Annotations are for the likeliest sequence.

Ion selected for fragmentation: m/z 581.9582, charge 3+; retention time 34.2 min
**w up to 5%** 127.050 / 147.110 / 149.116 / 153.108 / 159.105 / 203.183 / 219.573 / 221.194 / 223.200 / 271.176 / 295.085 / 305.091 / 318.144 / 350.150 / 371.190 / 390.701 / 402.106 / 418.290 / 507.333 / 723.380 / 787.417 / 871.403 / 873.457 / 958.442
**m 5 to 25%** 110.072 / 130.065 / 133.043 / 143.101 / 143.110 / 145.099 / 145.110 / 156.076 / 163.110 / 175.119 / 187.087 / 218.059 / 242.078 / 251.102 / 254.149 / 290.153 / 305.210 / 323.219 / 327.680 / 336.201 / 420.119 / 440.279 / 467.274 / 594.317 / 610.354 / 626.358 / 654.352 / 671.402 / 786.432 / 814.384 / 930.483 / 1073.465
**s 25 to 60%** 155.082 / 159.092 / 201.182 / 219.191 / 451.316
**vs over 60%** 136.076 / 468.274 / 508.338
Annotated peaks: 451.316 is y(1) +K(itraq8), 508.338 is y(2) +G, 671.402 is y(3) +Y, 336.201 is y(3)++, 786.432 is y(4) +D, 873.457 is y(5) +S, 930.483 is y(6) +G, 468.274 is b(1) +(itraq8)-Y, 654.352 is b(2) +W, 814.384 is b(3) +C(cam), 871.403 is b(4) +G, 958.442 is b(5) +S, 1073.465 is b(6) +D, 440.279 is a(1), 626.358 is a(2), 218.059 is C(cam)G internal, 305.091 is C(cam)GS internal, 420.119 is C(cam)GSD internal, 133.043 is immonium C(cam), 136.076 is immonium Y, 159.092 is immonium W, 305.210 is whole tag
Rank 1: (itraq8)-YWC(cam)GSDYGK(itraq8) (confidence 99%)
Elemental formula: C65[13C]14H114N18[15N]2O22S | Calculated mass: 1742.8548 Da | Precursor error: -1.1 ppm | Intensity explained: 59% | Backbone bonds with an ion: 8 of 8 | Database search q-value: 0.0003 | Precursor neutral mass: 1742.853 Da

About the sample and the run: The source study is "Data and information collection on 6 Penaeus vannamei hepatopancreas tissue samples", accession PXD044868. Origin (species): Penaeus vannamei. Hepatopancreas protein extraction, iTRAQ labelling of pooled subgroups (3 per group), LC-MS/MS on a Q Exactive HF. Proteolytic enzyme: trypsin. Instrument: Q Exactive HF.